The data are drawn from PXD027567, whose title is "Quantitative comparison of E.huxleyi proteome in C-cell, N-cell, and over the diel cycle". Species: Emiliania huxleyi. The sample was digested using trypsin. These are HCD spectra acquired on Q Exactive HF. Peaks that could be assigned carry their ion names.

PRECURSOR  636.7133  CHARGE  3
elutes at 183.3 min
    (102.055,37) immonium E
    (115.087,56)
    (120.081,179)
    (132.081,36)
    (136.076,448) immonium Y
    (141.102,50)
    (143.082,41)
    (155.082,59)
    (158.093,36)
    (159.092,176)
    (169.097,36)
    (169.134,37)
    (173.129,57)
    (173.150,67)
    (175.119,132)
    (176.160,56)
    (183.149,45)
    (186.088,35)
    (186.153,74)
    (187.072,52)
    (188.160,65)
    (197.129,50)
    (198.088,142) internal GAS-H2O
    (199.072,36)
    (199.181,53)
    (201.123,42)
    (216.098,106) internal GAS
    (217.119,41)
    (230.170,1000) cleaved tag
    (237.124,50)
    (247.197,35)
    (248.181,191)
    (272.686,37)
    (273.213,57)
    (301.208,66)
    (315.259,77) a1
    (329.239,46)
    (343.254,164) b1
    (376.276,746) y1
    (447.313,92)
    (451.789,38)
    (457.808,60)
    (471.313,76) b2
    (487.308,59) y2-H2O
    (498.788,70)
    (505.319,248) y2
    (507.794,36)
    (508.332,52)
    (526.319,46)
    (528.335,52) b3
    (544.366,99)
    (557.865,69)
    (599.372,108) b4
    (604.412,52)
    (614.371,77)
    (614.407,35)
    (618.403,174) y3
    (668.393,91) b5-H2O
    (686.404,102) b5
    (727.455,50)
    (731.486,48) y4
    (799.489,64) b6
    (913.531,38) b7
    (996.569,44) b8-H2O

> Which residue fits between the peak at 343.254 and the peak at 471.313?
The observed gap, 128.059, agrees with the residue mass of glutamine (Q), 128.059.

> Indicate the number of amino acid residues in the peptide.
The peptide has 13 residues.

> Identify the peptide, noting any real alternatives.
(tmt)-IQGASLNTYLLEK(tmt) (99%)

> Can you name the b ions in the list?
b1, b2, b3, b4, b5, b6 and b7.

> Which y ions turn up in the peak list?
y1, y2, y3 and y4.

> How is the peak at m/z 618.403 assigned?
Peak at m/z 618.403, assigned y3: the last 3 residues (LEK), charge 1+.